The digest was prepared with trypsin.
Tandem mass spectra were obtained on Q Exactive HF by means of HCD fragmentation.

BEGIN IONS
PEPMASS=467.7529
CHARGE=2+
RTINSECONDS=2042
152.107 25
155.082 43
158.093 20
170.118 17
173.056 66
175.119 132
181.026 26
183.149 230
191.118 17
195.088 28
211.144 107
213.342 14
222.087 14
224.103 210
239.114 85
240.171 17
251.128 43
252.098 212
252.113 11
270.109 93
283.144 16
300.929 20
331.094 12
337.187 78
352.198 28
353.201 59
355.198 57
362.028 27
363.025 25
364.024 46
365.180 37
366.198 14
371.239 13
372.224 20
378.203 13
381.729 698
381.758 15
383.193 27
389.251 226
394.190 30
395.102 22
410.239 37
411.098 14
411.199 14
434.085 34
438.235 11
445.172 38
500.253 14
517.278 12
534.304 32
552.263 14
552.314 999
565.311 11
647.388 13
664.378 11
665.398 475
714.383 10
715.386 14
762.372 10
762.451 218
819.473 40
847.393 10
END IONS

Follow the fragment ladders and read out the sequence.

The uncharged mass of the precursor at m/z 467.7529 (2+) is 933.491 Da.

y series | from C-terminus | start H2O + H+ (19.018):
y1 175.119: +156.101 = R
y ion 389.251: +214.132 = maybe L/I + T; order not shown
y ion 552.314: +163.063 = Y
y ion 665.398: +113.084 = L/I
y ion 762.451: +97.053 = P
y ion 819.473: +57.022 = G
MH+ - last y ion: 115.03 = D

b-ion ladder, read starting at the N-terminus, from a single proton (1.007):
b2 173.056: +172.049 = maybe D + G; order not shown
b3 270.109: +97.053 = P
b4 383.193: +113.084 = L/I
From the last b ion up to MH+ less water: 533.29 = an unassigned stretch

Result: DGPLY{214.132}R, incomplete where a mass is shown. L stands for leucine or isoleucine, which have the same mass.

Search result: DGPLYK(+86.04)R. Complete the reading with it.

K(+86.04) accounts for the 214.132 gap (calc. 214.132).
The peptide's calculated mass is 933.492 Da.

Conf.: probable
Fragment annotation:
ion	m/z
y3	552.31
y5(2+)	381.73
y4	665.40
PL-CO internal	183.15
y2	389.25
y5	762.45
b3-H2O	252.10
y1	175.12
PL internal	211.14
b3	270.11
b2	173.06
a4	355.20
GP internal	155.08
y6	819.47
y6(2+)	410.24
b4-H2O	365.18
y3-H2O	534.30
b4	383.19
y2-NH3	372.22
y1-NH3	158.09
YK(+86.04) internal	378.20
y4-H2O	647.39
y2-H2O	371.24